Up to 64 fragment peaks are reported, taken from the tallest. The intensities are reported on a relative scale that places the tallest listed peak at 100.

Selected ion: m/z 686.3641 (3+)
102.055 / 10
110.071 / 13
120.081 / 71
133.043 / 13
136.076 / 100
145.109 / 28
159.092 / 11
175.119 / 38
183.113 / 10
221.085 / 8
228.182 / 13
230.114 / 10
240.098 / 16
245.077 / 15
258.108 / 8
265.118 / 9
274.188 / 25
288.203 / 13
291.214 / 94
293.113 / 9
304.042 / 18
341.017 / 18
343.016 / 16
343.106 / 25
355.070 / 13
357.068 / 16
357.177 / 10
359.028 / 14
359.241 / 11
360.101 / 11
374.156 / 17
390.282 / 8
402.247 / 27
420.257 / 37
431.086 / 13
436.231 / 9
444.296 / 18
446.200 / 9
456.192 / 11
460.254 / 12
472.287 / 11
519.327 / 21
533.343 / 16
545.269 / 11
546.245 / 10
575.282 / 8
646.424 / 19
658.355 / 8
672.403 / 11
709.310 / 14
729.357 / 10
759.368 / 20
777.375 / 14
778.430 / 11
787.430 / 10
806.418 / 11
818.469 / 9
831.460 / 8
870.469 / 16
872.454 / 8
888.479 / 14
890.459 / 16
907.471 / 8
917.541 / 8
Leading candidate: (+144.10)-VSLLDDTVYEC(+57.02)VVEK(+144.10)
Confidence: very high, 99%
Modified residues: an iTRAQ 4-plex tag on the N-terminus, carbamidomethylation on C11 and an iTRAQ 4-plex tag on K15; Elemental formula: C85[13C]6H149N19[15N]2O30S; Monoisotopic mass: 2056.0642 Da; Precursor error: +3.0 ppm; Observed mass: 2056.070 Da; Stretches of unproven order: V1-L3, L4-D5, V8-Y9, C11-V12
Peak identities:
102.055 → immonium E
133.043 → immonium C(cam)
136.076 → immonium Y
145.109 → whole tag
274.188 → y1-NH3
291.214 → y1
402.247 → y2-H2O
420.257 → y2
444.296 → b3
519.327 → y3
672.403 → b5
778.430 → y5
787.430 → b6
870.469 → b7-H2O
888.479 → b7
907.471 → y6

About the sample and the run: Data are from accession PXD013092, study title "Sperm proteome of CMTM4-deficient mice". The sample is from Mus musculus. Sample conditions: material: sperm; itraq mix: Cmtm4 knockout and wild type. Digestion: trypsin. The mass spectrometer was Q Exactive.